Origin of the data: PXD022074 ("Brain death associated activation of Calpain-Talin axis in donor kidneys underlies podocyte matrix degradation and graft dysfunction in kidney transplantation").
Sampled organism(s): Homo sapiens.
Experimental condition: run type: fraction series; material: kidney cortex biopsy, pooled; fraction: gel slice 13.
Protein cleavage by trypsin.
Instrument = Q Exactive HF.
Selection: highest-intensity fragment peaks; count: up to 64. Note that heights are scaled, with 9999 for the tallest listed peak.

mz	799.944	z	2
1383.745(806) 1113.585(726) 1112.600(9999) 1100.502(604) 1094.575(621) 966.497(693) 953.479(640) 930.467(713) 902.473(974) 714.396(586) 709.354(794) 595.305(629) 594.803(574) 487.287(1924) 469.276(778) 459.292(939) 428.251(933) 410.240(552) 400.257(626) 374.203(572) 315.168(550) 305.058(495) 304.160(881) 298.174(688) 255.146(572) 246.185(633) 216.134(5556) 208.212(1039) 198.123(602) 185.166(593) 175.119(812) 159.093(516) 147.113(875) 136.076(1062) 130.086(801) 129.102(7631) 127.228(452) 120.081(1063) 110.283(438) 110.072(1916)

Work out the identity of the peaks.
- 147.113: y1 +K
- 246.185: y2 +V
- 1112.600: y10
- 1383.745: y13 +TGL
- 216.134: b2 +SK
- 374.203: b4 +TG
- 487.287: b5 +L
- 129.102: y1-H2O
- 130.086: y1-NH3
- 198.123: b2-H2O
- 469.276: b5-H2O
- 459.292: a5
- 298.174: PLS internal
- 400.257: KTGL internal
- 709.354: PLSTYF internal
- 120.081: imm F
- 136.076: imm Y

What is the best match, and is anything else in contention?
SKTGLPLSTYFSAVK
Match confidence: 0.99

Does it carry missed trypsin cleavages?
1 (after K2).

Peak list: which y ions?
y1, y2, y10 and y13.

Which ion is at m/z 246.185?
The m/z 246.185 peak is y2, meaning the last 2 residues (VK), charge 1+.